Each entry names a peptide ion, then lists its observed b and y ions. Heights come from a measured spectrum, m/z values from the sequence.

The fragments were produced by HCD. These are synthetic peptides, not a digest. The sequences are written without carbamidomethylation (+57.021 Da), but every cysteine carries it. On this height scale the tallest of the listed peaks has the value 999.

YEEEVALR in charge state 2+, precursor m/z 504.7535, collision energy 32
(175.119, 140) (y1)
(288.203, 60) (y2)
(293.113, 330) (b2)
(359.240, 230) (y3)
(422.156, 40) (b3)
(458.309, 260) (y4)
(551.198, 20) (b4)
(587.351, 290) (y5)
(716.394, 999) (y6)
(845.436, 350) (y7)

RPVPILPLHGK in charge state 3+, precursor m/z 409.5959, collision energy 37
(204.134, 130) (y2)
(225.645, 30) (b4 2+)
(254.161, 100) (b2)
(276.169, 80) (y5 2+)
(341.193, 480) (y3)
(353.230, 999) (b3)
(450.282, 70) (b4)
(454.277, 90) (y4)
(551.330, 290) (y5)
(563.366, 490) (b5)
(664.414, 40) (y6)
(676.450, 30) (b6)

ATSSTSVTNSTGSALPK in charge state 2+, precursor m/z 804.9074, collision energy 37
(147.113, 140) (y1)
(173.092, 270) (b2)
(244.166, 999) (y2)
(260.124, 30) (b3)
(347.156, 30) (b4)
(357.250, 190) (y3)
(428.287, 70) (y4)
(515.319, 60) (y5)
(572.340, 130) (y6)
(673.388, 90) (y7)
(760.420, 160) (y8)
(874.463, 170) (y9)
(975.511, 519) (y10)
(1074.579, 140) (y11)
(1161.611, 180) (y12)
(1262.659, 60) (y13)
(1349.691, 30) (y14)
(1436.723, 30) (y15)

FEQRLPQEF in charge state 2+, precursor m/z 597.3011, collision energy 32
(166.086, 480) (y1)
(277.118, 999) (b2)
(281.143, 20) (b4 2+)
(295.129, 60) (y2)
(337.685, 70) (b5 2+)
(386.211, 140) (b6 2+)
(405.177, 110) (b3)
(423.187, 30) (y3)
(450.240, 150) (b7 2+)
(514.762, 90) (b8 2+)
(520.240, 340) (y4)
(561.278, 719) (b4)
(633.324, 50) (y5)
(674.362, 919) (b5)
(771.415, 70) (b6)
(789.425, 210) (y6)
(899.473, 919) (b7)
(917.484, 649) (y7)
(1028.516, 370) (b8)
(1046.526, 210) (y8)

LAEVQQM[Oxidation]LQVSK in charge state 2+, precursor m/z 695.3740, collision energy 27
(147.113, 559) (y1)
(185.128, 859) (b2)
(234.145, 779) (y2)
(314.171, 969) (b3)
(333.213, 519) (y3)
(413.239, 270) (b4)
(461.272, 220) (y4)
(489.258, 120) (y8 2+)
(538.792, 160) (y9 2+)
(541.298, 180) (b5)
(574.356, 170) (y5)
(603.313, 120) (y10 2+)
(638.832, 270) (y11 2+)
(721.391, 390) (y6)
(849.450, 649) (y7)
(929.476, 200) (b8)
(977.508, 999) (y8)
(1057.535, 200) (b9)
(1076.577, 509) (y9)
(1156.603, 140) (b10)
(1205.620, 300) (y10)
(1276.657, 100) (y11)

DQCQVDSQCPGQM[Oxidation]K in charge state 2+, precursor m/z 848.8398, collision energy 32
(147.113, 40) (y1)
(244.093, 450) (b2)
(294.148, 180) (y2)
(404.123, 340) (b3)
(422.207, 30) (y3)
(479.228, 80) (y4)
(532.182, 190) (b4)
(576.281, 999) (y5)
(631.250, 150) (b5)
(727.297, 20) (y12 2+)
(736.312, 250) (y6)
(746.277, 30) (b6)
(833.309, 20) (b7)
(864.370, 40) (y7)
(951.402, 180) (y8)
(961.368, 20) (b8)
(1066.429, 390) (y9)
(1121.399, 20) (b9)
(1165.498, 190) (y10)
(1293.556, 50) (y11)
(1453.587, 40) (y12)

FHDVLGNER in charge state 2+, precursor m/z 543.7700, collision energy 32
(175.119, 100) (y1)
(285.135, 629) (b2)
(304.162, 20) (y2)
(400.162, 210) (b3)
(470.236, 619) (y8 2+)
(475.226, 200) (y4)
(499.230, 70) (b4)
(588.310, 260) (y5)
(612.314, 30) (b5)
(687.378, 310) (y6)
(802.405, 999) (y7)
(939.464, 30) (y8)